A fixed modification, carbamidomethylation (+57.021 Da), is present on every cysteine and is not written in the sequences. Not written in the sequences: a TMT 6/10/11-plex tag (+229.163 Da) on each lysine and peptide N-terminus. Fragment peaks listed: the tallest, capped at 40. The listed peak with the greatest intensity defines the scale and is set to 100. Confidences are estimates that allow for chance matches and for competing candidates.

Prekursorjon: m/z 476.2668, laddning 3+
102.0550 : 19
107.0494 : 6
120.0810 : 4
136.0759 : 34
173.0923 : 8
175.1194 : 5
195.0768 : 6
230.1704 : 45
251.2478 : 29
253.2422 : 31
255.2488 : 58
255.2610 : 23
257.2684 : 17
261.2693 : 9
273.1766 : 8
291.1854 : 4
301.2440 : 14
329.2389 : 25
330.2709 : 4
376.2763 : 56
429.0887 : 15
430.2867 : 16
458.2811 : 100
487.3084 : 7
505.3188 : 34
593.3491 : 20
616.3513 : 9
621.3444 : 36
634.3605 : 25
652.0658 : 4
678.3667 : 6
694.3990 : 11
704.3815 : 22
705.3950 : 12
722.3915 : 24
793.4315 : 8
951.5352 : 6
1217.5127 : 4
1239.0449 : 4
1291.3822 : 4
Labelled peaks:
Imm-E	102.06
Imm-Y	136.08
TA internal	173.09
intact tag	230.17
a1	301.24
b1	329.24
y1	376.28
a2	430.29
b2	458.28
y2-H2O	487.31
y2	505.32
a3	593.35
y3-H2O	616.35
b3	621.34
y3	634.36
a4	694.40
b4-H2O	704.38
y4	705.40
b4	722.39
b5	793.43
Proposed peptides: {"VEYTAEEK": 0.99}
Modifications: only the fixed ones
Molecular formula: C58[13C]8H105N11[15N]2O21
Explained intensity: 68%
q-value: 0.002
Source protein: Phenylalanine-4-hydroxylase (A0A3Q2D4E9)
Protein's organism: Cyprinodon variegatus
Stretches of unproven order: none

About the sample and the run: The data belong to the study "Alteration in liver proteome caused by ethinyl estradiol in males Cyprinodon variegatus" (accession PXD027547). Sample from Cyprinodon variegatus. Digestion of the proteins employed trypsin. Tandem mass spectra were obtained on LTQ Orbitrap Elite.